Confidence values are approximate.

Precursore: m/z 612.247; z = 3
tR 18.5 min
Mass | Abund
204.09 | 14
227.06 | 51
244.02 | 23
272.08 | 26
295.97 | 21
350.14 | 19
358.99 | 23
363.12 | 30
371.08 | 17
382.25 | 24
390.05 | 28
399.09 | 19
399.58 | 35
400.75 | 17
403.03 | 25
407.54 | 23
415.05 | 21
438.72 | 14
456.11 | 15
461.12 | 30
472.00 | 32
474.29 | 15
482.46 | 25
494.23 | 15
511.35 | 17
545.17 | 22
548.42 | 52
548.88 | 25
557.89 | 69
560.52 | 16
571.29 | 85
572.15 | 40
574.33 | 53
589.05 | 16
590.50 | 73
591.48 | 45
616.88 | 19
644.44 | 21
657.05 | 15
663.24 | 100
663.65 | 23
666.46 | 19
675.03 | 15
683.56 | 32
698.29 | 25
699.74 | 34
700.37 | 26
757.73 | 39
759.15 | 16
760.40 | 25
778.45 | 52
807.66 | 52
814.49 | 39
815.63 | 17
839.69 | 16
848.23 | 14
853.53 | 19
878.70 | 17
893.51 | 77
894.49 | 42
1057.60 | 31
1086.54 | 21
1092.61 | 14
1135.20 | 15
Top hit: SRDPDQDQDDDSGEAGK, probability 0.99
Chemical formula: C69H107N23O36 | Matched intensity: 37% | Bonds covered: 7 of 16 | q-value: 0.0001 | Protein match: Sister-chromatid cohesion protein 3 (SCC3, O82265) | Protein positions: 11-27
Peak labels: [(204.09, "y2"), (390.05, "y8++"), (472.00, "b8++"), (511.35, "y10++"), (548.42, "y6"), (571.29, "b5"), (572.15, "b5 iso1"), (644.44, "b11++"), (663.24, "y7"), (778.45, "y8"), (807.66, "b15-H2O++"), (814.49, "b7"), (815.63, "b7 iso1"), (893.51, "y9"), (894.49, "y9 iso1"), (1057.60, "b9")]

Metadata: organism=Arabidopsis thaliana. Digestion protease: trypsin. Setup: Orbitrap Fusion, HCD. MS2 resolution: low (0.5 m/z tolerance).